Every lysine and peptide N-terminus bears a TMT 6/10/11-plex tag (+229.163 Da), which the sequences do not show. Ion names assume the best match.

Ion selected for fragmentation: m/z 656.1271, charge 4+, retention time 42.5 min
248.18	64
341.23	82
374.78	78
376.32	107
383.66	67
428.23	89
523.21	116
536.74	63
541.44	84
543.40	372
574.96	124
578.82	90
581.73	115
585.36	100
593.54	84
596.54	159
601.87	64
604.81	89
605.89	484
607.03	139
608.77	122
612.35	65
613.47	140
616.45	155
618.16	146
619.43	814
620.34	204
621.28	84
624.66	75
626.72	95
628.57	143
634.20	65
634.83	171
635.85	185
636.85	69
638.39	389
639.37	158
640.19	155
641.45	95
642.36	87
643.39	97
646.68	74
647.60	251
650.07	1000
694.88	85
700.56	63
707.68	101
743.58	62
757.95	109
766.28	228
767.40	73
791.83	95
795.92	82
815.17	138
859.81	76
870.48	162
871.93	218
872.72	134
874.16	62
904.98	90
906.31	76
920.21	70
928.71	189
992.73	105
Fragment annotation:
m/z 638.39: y3
m/z 766.28: y4
m/z 871.93: b11^2+
m/z 928.71: b12^2+
m/z 639.37: y3 iso1
m/z 815.17: b10^2+
m/z 523.21: y2
m/z 757.95: b9^2+
m/z 376.32: y1
m/z 992.73: b13^2+
m/z 707.68: b8^2+
m/z 604.81: y8^2+
m/z 767.40: y4 iso1
m/z 383.66: y4^2+
m/z 700.56: b2
Putative IDs:
1) LKEEITQLTNNLQDM[Oxidation]K (firm, 99%)
Mods: oxidation on M15
Error: +3.0 ppm
Matched intensity: 22%
Backbone bonds with an ion: 9 of 15
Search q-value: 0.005
Protein: Kinesin-like protein KIF20B (KIF20B, Q96Q89)
Protein positions: 1225-1240
Taxon: Homo sapiens
Order not shown by the fragments: L1-K2, E3-L8

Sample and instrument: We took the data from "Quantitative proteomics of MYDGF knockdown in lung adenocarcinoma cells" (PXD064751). Derived from Homo sapiens. Proteins were digested with trypsin. Spectra were recorded on Orbitrap Fusion Lumos using CID fragmentation. Fragment m/z values are accurate only to about 0.5.